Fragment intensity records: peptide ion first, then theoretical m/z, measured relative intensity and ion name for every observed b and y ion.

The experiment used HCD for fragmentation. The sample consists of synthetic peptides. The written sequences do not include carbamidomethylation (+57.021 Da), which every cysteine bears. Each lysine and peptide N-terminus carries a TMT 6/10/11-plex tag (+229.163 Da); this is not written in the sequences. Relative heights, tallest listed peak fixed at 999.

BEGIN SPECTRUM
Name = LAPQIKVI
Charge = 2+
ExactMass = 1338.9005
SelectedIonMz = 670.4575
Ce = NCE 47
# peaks
343.254   999 "b1"
414.291   599 "b2"
231.170   270 "y2"
588.428   250 "y3"
639.403   220 "b4"
926.624   150 "y6"
415.289   120 "y5++"
701.512   100 "y4"
752.487   70 "b5"
511.344   40 "b3"
829.571   40 "y5"
997.661   40 "y7"
555.376   30 "b6++"
END SPECTRUM

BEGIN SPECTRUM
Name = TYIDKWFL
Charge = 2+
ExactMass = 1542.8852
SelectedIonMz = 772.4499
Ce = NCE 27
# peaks
706.903   999 "b7++"
722.392   759 "b4"
822.508   689 "y4"
633.368   589 "b6++"
540.329   260 "b5++"
331.218   220 "b1"
937.534   130 "y5"
1213.682   130 "y7"
494.281   110 "b2"
607.365   100 "b3"
1050.619   70 "y6"
END SPECTRUM

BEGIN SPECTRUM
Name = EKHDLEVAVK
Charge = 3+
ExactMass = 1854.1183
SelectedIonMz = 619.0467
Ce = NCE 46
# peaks
484.782   999 "b4++"
376.276   440 "y1"
605.845   410 "b6++"
546.381   250 "y3"
475.344   210 "y2"
359.213   160 "b1"
541.324   160 "b5++"
645.450   130 "y4"
968.557   110 "b4"
427.268   80 "b3++"
655.379   80 "b7++"
774.492   70 "y5"
887.576   60 "y6"
358.739   50 "b2++"
716.471   40 "b2"
1210.683   40 "b6"
690.898   30 "b8++"
1002.603   30 "y7"
853.530   20 "b3"
1139.662   20 "y8"
END SPECTRUM

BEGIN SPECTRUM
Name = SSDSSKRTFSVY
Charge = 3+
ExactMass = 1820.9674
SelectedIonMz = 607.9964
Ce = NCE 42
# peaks
519.261   999 "b3"
652.364   370 "y9++"
525.795   330 "b6++"
182.081   190 "y1"
606.293   140 "b4"
317.202   130 "b1"
693.325   130 "b5"
753.393   120 "y11++"
404.234   110 "b2"
281.150   60 "y2"
727.904   60 "b9++"
772.399   50 "y6"
709.878   30 "y10++"
771.420   30 "b10++"
603.846   20 "b7++"
1505.780   20 "y11"
END SPECTRUM

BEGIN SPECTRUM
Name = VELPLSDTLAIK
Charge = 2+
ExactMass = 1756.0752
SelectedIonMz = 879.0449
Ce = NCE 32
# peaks
571.365   999 "b3"
1186.724   874 "y9"
458.281   749 "b2"
376.276   500 "y1"
774.529   375 "y5"
329.239   312 "b1"
489.360   250 "y2"
560.397   250 "y3"
983.561   250 "b7"
1268.730   187 "b10"
1299.808   187 "y10"
1428.851   187 "y11"
781.502   125 "b5"
976.588   125 "y7"
1197.693   125 "b9"
1381.814   125 "b11"
673.481   62 "y4"
868.534   62 "b6"
889.556   62 "y6"
1084.609   62 "b8"
END SPECTRUM

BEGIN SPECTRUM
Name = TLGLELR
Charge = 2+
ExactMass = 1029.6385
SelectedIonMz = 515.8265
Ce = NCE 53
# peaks
175.119   999 "y1"
501.323   689 "b3"
288.203   569 "y2"
331.218   420 "b1"
444.302   220 "b2"
614.407   110 "b4"
417.246   20 "y3"
587.351   20 "y5"
700.435   20 "y6"
743.450   20 "b5"
530.330   10 "y4"
END SPECTRUM

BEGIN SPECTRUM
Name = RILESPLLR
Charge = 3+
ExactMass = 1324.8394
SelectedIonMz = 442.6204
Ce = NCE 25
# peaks
519.829   999 "b7++"
175.119   899 "y1"
576.371   739 "b8++"
585.372   709 "y5"
371.245   519 "b4++"
498.340   440 "y4"
414.761   420 "b5++"
249.674   280 "y4++"
193.639   150 "b1++"
714.414   140 "y6"
250.181   110 "b2++"
1038.651   110 "b7"
463.287   100 "b6++"
293.190   90 "y5++"
401.287   80 "y3"
306.723   70 "b3++"
288.203   60 "y2"
827.499   40 "y7"
828.514   40 "b5"
386.271   20 "b1"
414.253   20 "y7++"
END SPECTRUM

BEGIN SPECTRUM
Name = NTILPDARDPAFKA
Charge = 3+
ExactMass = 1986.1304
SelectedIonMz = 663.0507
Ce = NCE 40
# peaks
552.822   999 "y8++"
558.345   569 "b3"
671.429   490 "b4"
762.471   460 "y5"
445.261   450 "b2"
883.509   320 "b6"
344.213   240 "b1"
613.341   160 "b9++"
517.303   100 "y7++"
877.498   80 "y6"
665.418   70 "y4"
1104.636   50 "y8"
381.739   40 "y5++"
555.827   40 "b8++"
822.470   40 "y13++"
610.335   30 "y9++"
658.862   30 "y10++"
954.546   30 "b7"
END SPECTRUM